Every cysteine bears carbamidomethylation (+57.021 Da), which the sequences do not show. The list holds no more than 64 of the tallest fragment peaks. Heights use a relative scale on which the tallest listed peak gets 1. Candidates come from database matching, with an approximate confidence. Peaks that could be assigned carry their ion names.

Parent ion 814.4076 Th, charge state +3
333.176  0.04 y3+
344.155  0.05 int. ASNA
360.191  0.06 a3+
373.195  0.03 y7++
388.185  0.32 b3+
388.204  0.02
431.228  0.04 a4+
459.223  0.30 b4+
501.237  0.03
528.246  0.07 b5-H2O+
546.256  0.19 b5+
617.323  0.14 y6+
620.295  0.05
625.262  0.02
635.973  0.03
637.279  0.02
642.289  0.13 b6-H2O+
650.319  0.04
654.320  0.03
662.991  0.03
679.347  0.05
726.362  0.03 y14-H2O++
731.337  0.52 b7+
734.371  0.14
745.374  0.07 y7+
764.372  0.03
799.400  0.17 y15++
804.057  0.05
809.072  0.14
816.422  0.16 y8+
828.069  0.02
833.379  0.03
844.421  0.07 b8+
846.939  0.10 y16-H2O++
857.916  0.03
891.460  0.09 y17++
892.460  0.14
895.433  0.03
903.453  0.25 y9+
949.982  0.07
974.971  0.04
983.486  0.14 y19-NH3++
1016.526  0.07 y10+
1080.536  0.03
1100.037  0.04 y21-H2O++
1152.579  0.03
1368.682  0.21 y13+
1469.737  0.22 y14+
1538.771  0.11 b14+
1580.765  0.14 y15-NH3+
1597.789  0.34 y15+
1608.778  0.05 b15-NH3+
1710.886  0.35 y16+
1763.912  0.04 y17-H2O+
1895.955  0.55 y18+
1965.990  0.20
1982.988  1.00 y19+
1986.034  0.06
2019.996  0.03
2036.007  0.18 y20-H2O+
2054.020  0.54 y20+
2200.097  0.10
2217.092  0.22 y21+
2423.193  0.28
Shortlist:
  [Glu->pyro-Glu]-ELYASNALQTTHNLSAQGNLGEK | 70%
  another sequence or form | 30%
Neutral mass: 2440.201 Da

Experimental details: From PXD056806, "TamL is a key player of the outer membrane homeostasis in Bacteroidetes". Sampled organism(s): Flavobacterium johnsoniae. The peptides come from proteins digested with trypsin. The mass spectrometer used for acquisition was timsTOF Pro.